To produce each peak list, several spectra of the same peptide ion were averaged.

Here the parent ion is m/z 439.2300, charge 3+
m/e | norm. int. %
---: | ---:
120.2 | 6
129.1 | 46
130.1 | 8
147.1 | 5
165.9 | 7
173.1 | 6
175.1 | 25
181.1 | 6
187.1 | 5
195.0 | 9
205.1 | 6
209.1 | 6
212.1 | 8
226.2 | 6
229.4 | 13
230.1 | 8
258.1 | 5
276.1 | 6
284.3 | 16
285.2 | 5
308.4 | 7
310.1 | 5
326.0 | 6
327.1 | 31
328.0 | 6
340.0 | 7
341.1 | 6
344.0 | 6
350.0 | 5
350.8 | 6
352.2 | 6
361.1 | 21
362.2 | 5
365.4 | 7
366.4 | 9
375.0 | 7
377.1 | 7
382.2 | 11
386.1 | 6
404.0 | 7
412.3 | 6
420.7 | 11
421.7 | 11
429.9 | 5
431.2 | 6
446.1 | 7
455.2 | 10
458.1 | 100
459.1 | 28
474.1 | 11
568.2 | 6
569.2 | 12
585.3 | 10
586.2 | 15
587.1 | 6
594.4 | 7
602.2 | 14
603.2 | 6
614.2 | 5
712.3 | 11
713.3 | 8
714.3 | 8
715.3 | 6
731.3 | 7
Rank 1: KPNDFKQPGER
ID confidence: near certain
Intensity explained: 41% | Protein's organism: Zea mays
Annotated peaks: {"y4": 458.1, "y4+i": 459.1, "y1": 175.1, "y3": 361.1, "y5": 586.2, "b5": 602.2, "y5-NH3": 569.2, "b7-H2O^2": 420.7, "y10-H2O^2 or b5-NH3": 585.3, "b4": 455.2, "b2": 226.2, "y3-NH3": 344.0, "b5+i": 603.2, "y7^2": 431.2, "y5+i": 587.1, "y3+i": 362.2}

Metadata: The sample was prepared from Zea mays. How were the ions fragmented? By HCD. Fragment tolerance: 0.5 m/z.